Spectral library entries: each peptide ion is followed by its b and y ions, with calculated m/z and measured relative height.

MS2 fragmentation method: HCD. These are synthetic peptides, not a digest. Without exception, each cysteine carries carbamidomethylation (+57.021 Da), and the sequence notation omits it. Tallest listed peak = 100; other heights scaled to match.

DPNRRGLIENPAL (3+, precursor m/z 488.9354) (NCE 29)
132.10  4 (y1+) | 203.14  1 (y2+) | 300.19  1 (y3+) | 405.22  1 (b7++) | 461.76  2 (b8++) | 526.29  16 (b9++)
583.31  100 (b10++) | 631.83  1 (b11++) | 667.35  9 (b12++)

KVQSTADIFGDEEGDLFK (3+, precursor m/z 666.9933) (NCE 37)
147.11  29 (y1+) | 204.14  3 (y3++) | 228.17  3 (b2+) | 294.18  38 (y2+) | 356.23  13 (b3+) | 407.27  25 (y3+)
522.29  7 (y4+) | 544.31  6 (b5+) | 579.31  32 (y5+) | 615.35  9 (b6+) | 708.36  21 (y6+) | 730.37  100 (b7+)
837.40  18 (y7+) | 843.46  38 (b8+) | 952.43  14 (y8+) | 1009.45  51 (y9+) | 1156.52  9 (y10+)

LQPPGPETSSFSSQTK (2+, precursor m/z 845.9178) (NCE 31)
147.11  1 (y1+) | 242.15  4 (b2+) | 248.16  1 (y2+) | 339.20  1 (b3+) | 463.25  1 (y4+) | 550.28  1 (y5+)
599.78  1 (y11++) | 628.29  1 (y12++) | 676.82  5 (y13++) | 697.35  1 (y6+) | 725.35  100 (y14++) | 784.38  1 (y7+)
871.42  1 (y8+) | 972.46  1 (y9+) | 1198.56  1 (y11+) | 1255.58  1 (y12+) | 1352.63  2 (y13+) | 1449.69  4 (y14+)

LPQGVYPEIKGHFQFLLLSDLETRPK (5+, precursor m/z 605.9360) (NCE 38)
147.11  40 (y1+) | 211.14  30 (b2+) | 244.17  25 (y2+) | 339.20  7 (b3+) | 372.22  11 (y6++) | 396.22  10 (b4+)
400.27  10 (y3+) | 429.74  7 (y7++) | 473.25  8 (y8++) | 495.29  18 (b5+) | 501.31  81 (y4+) | 529.80  6 (y9++)
532.28  14 (b14+++) | 581.31  10 (b15+++) | 586.34  6 (y10++) | 619.00  4 (b16+++) | 630.36  100 (y5+) | 658.36  16 (b6+)
660.36  6 (b12++) | 716.41  7 (y12++) | 733.89  9 (b13++) | 743.44  39 (y6+) | 797.92  7 (b14++) | 858.47  35 (y7+)
871.46  15 (b15++) | 884.45  11 (b8+) | 928.00  10 (b16++) | 945.50  58 (y8+) | 1058.58  20 (y9+) | 1171.67  9 (y10+)

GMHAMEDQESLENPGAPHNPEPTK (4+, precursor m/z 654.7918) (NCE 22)
147.11  2 (y1+) | 326.13  3 (b3+) | 345.21  4 (y3+) | 382.20  6 (y11+++) | 386.64  5 (b7++) | 397.17  3 (b4+)
420.21  4 (y12+++) | 450.67  25 (b8++) | 460.24  8 (y8++) | 463.22  5 (y13+++) | 495.75  4 (y9++) | 500.92  6 (y14+++)
515.19  35 (b9++) | 524.26  10 (y10++) | 528.21  5 (b5+) | 529.93  16 (y15+++) | 558.71  18 (b10++) | 571.31  6 (y5+)
572.79  73 (y11++) | 572.94  5 (y16+++) | 615.25  5 (b11++) | 629.81  70 (y12++) | 657.25  13 (b6+) | 679.77  9 (b12++)
694.33  100 (y13++) | 736.79  4 (b13++) | 750.88  49 (y14++) | 772.28  13 (b7+) | 794.39  94 (y15++) | 858.91  25 (y16++)
900.33  15 (b8+) | 919.46  12 (y8+) | 1029.38  10 (b9+) | 1116.41  7 (b10+) | 1144.57  4 (y11+)

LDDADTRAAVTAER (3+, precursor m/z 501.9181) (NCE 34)
175.12  24 (y1+) | 229.12  12 (b2+) | 238.63  1 (y4++) | 304.16  1 (y2+) | 344.15  4 (b3+) | 375.20  3 (y3+)
415.18  1 (b4+) | 429.70  1 (b8++) | 437.25  2 (y8++) | 465.22  1 (b9++) | 476.25  8 (y4+) | 487.77  100 (y9++)
545.29  12 (y10++) | 575.31  5 (y5+) | 580.80  36 (y11++) | 638.32  76 (y12++) | 646.35  4 (y6+) | 665.32  1 (b13++)
695.83  98 (y13++) | 717.39  7 (y7+) | 929.43  1 (b9+)